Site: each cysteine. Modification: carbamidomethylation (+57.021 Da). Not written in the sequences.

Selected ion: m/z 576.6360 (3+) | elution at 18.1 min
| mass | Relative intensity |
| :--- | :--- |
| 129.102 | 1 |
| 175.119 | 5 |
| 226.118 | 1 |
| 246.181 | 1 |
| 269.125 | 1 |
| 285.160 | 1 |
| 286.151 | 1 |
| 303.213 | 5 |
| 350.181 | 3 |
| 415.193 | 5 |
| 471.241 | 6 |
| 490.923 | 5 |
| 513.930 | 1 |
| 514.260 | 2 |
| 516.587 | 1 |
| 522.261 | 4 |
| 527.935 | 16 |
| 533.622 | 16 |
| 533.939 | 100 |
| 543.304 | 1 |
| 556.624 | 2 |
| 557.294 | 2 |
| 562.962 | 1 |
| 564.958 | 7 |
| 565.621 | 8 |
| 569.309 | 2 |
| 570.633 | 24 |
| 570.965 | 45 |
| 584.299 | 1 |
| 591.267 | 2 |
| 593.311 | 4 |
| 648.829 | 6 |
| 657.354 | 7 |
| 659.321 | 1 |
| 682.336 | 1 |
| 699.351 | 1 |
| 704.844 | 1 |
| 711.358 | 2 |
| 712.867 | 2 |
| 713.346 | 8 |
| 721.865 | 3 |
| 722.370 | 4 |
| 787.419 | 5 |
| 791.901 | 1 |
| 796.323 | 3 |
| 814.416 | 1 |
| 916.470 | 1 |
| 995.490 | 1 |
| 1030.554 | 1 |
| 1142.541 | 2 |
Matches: {"EREQRLEAFHERK": "99%"}
Elemental formula: C73H118N26O23; Calculated monoisotopic mass: 1726.8863 Da; Bonds covered: 9 of 12; Species: Homo sapiens; Precursor neutral mass: 1726.886 Da; Order not fixed by the main ion series: Q4-R5, A8-F9, R12-K13
Ion assignments:
* 303.213 = y2
* 569.309 = y4
* 285.160 = y4^2
* 787.419 = y6
* 916.470 = y7
* 657.354 = y10^2
* 721.865 = y11^2
* 533.622 = y12^3
* 286.151 = b2
* 415.193 = b3
* 699.351 = b5
* 350.181 = b5^2
* 471.241 = b7^2
* 648.829 = b10^2
* 713.346 = b11^2
* 129.102 = y1-H2O
* 712.867 = y11-H2O^2
* 269.125 = b2-NH3
* 682.336 = b5-NH3
* 995.490 = b8-NH3
* 1142.541 = b9-NH3
* 704.844 = b11-NH3^2
* 570.633 = prec-H2O^3
* 570.965 = prec-NH3^3
* 722.370 = y11^2 M+1

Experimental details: Source organism: Homo sapiens. The sample: strain: U2OS; treatment: hydroxyurea; time: 24 h; extract: His10-SUMO-2 conjugate purification (denaturing). Enzyme used for proteolysis: trypsin. Precursor fragmentation: HCD.